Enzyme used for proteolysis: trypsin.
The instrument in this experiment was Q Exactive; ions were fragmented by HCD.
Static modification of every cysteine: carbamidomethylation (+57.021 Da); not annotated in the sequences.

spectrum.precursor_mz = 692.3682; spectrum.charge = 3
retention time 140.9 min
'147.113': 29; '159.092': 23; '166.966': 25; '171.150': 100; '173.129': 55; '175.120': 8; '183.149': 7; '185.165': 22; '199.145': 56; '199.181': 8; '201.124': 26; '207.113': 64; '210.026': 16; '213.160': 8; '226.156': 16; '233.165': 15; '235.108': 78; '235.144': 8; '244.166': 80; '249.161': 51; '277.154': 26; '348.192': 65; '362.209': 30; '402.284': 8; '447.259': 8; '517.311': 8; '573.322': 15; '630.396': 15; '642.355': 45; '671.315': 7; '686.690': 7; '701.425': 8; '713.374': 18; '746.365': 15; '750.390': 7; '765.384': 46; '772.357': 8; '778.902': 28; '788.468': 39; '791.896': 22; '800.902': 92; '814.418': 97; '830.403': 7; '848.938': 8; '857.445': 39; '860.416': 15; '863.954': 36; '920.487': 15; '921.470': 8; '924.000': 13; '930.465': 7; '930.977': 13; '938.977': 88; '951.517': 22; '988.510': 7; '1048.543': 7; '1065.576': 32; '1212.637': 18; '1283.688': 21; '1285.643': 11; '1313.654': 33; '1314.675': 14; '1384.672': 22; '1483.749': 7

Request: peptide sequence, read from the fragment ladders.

With m/z 692.3682 and charge 3+, the precursor has a neutral mass of 2074.083 Da.

y ladder as read from the C-terminus, with water plus a proton (19.018) as the base:
y1 147.113: +128.095 = K
y3 402.284: +255.171 = a gap, perhaps R + V
y4 517.311: +115.027 = D
y5 630.396: +113.085 = L/I
y6 701.425: +71.029 = A
y7 788.468: +87.043 = S
y8 951.517: +163.049 = Y
y9 1065.576: +114.059 = N
y10 1212.637: +147.061 = F
Beyond the last y ion, up to the whole peptide (MH+): 862.45 = a gap that this step does not resolve

b series, read from the N-terminus, starting from a proton (1.007):
b2 199.145: +198.138 = perhaps V + V
b3 362.209: +163.064 = Y

Given the precursor mass, the b ion at 362.209 and the y ion at 1212.637 break bonds that are 501.25 apart: a gap that this step does not resolve

Reading, N- to C-terminus: <198.138>Y<501.25>FNYSALD<255.171>K (unresolved stretches are given as masses). I and L are not distinguished.

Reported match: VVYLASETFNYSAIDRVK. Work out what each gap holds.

VV accounts for the 198.138 gap (calc. 198.137).
LASET accounts for the 501.25 gap (calc. 501.243).
RV accounts for the 255.171 gap (calc. 255.170).
Peptide mass: 2074.074 Da (calculated).

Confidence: 99%
Ion assignments:
171.150: a2
800.902: y14^2+
938.977: y16^2+
348.192: internal YLA
199.145: b2
765.384: y13^2+
857.445: y15^2+
788.468: y7
1065.576: y9
362.209: b3
147.113: y1
791.896: y14-H2O^2+
951.517: y8
1212.637: y10
630.396: y5
447.259: internal VYLA
402.284: y3
701.425: y6
848.938: y15-NH3^2+
517.311: y4
930.465: y16-NH3^2+
988.510: y17^2+
686.690: parent-NH3^3+
1048.543: y9-NH3